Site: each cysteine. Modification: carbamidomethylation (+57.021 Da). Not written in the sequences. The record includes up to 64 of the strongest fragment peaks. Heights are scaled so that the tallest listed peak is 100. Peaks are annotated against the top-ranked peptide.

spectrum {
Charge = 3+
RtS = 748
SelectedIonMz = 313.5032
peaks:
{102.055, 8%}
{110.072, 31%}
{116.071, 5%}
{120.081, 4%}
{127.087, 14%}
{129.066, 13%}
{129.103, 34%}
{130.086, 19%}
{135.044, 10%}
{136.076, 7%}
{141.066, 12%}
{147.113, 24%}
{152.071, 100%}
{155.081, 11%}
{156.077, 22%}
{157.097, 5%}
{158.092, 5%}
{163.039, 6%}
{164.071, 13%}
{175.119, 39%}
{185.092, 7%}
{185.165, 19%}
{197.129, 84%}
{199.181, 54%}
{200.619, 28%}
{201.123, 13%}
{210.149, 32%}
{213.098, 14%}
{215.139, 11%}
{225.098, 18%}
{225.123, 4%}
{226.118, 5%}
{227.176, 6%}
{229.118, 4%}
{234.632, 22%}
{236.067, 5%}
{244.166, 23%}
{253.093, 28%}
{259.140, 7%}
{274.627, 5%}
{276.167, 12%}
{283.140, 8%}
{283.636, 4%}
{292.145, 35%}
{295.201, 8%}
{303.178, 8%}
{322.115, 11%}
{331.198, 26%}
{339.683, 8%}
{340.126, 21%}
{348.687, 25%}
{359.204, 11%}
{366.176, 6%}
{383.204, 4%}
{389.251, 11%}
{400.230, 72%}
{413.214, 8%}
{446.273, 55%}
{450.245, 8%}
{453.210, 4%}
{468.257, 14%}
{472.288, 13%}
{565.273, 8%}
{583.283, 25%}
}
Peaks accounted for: a1+ = 102.055, H immonium = 110.072, y1-H2O+ = 129.103, y1-NH3+ = 130.086, y1+ = 147.113, y3-H2O++ = 157.097, a2+ = 215.139, b2-H2O+ = 225.123, y4-NH3++ = 226.118, y4++ = 234.632, y2+ = 244.166, y5-H2O++ = 283.140, y5-NH3++ = 283.636, y5++ = 292.145, internal DHS-H2O = 322.115, y3+ = 331.198, y6-H2O++ = 339.683, internal DHS = 340.126, y6++ = 348.687, internal IDH = 366.176, y4-H2O+ = 450.245, internal IDHS = 453.210, y4+ = 468.257, y5-H2O+ = 565.273, y5+ = 583.283
Best match: ELIDHSPK
P(correct): 0.99
Mods: none; Formula: C41H67N11O14; Error: +0.9 ppm; Bond coverage: 6 of 7; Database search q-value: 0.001; From protein: NADH dehydrogenase [ubiquinone] 1 beta subcomplex subunit 5, mitochondrial (NDUFB5, O43674); Protein positions: 177-184; Organism: Homo sapiens; Neutral mass: 937.488 Da

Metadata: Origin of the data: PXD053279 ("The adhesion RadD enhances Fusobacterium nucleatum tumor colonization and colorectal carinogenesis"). Source species: Homo sapiens. Surface biotinylated F. nucleatum membrane proteins were bound to streptavidin agarose and incubated with HCT116 membrane proteins. Eluates were reduced, alkylated and trypsin digested, then analysed on a Q Exactive HF. Recorded for this sample: strain: HCT116 (prey membrane proteins); material: streptavidin pull-down eluate; genotype: wild type F. nucleatum bait; treatment: bait: biotinylated F. nucleatum membrane proteins. Digestion: trypsin. Data were collected with HCD fragmentation on Q Exactive HF.